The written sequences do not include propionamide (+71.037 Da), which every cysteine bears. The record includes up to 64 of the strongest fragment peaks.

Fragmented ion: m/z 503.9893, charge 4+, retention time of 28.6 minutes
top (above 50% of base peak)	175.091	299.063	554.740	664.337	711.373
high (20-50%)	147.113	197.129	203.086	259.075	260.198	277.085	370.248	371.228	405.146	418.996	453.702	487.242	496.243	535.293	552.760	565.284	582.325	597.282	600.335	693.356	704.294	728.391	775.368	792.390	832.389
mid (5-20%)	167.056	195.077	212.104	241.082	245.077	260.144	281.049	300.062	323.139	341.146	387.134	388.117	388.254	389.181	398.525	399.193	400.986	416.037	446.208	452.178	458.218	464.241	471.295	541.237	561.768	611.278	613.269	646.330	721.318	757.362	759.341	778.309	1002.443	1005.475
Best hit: AMKDEEKM(ox)ELQEM(ox)QLK
Certainty: weak, 50%
Next best: AMKDEEKM(ox)EIQEM(ox)QLK, weak, 50%
The I/L forms fit the peaks equally well.
Annotated peaks (top candidate): 147.11: y1 | 175.09: a2 | 203.09: b2 | 260.20: y2 | 370.25: y3-H2O | 371.23: y3-NH3 | 387.13: int. QEM(ox)-H2O | 388.25: y3 | 405.15: int. QEM(ox) | 446.21: b4 | 471.30: y4-CH4SO | 535.29: y4 | 554.74: b9 2+ | 600.34: y5-CH4SO | 611.28: b10 2+ | 646.33: y5-H2O | 664.34: y5 | 704.29: b6 | 728.39: y6-CH4SO | 775.37: y6-NH3 | 792.39: y6 | 832.39: b7

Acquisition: The sample analysed here came from Homo sapiens. Conditions of this sample: material: primary hepatic stellate cells; treatment: vehicle (PBS); time: 1 h; extract: anti-His tag co-immunoprecipitation. Cleavage enzyme: trypsin. Fragment spectra were generated by HCD and measured on Orbitrap Fusion.